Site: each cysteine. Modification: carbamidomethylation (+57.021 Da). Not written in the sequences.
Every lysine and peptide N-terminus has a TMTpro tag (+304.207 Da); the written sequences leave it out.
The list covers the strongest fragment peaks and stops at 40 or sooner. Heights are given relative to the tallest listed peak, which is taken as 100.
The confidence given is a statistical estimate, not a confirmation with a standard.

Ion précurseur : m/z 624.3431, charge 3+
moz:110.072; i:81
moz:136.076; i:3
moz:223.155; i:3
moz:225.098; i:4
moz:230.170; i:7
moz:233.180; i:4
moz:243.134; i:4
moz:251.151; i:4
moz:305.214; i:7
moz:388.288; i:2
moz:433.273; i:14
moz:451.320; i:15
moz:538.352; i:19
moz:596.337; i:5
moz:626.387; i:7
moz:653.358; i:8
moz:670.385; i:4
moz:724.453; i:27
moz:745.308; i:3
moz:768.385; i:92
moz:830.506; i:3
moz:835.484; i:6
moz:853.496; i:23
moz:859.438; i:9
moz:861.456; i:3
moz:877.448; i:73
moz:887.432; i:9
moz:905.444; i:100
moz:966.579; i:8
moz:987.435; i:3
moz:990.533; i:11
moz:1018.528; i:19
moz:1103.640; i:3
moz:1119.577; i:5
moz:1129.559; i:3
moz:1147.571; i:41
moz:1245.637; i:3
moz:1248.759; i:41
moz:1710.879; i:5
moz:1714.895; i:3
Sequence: QYGDHLEVSSK
Posterior probability: 0.99
Other possibilities: nothing close
Modifications: only the fixed ones
Precursor mass error: -0.4 ppm
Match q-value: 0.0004
From protein: Tripartite motif-containing protein 54 (TRIM54, A0A9F2KTL2)
Location: 252-262
Organism: Python bivittatus
Precursor neutral mass: 1870.007 Da
Order not fixed by the main ion series: V8-S9
What each peak is: 451.320 y1; 538.352 y2; 724.453 y4; 853.496 y5; 966.579 y6; 1103.640 y7; 433.273 b1; 596.337 b2; 653.358 b3; 768.385 b4; 905.444 b5; 1018.528 b6; 1147.571 b7; 835.484 y5-H2O; 887.432 b5-H2O; 1129.559 b7-H2O; 877.448 a5; 990.533 a6; 1119.577 a7; 223.155 internal HL-CO; 243.134 internal LE; 251.151 internal HL; 110.072 Imm-H; 136.076 Imm-Y; 305.214 whole tag

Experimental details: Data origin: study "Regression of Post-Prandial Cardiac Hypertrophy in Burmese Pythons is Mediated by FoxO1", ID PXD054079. The material is from Python bivittatus. Sample details: material: heart ventricle tissue; mixed: pooled feeding timepoints (TMT multiplex). Proteins were subjected to digestion with trypsin. The measurements were made on Q Exactive HF-X. Fragments with a clear isotope pattern were recalculated as singly charged ions.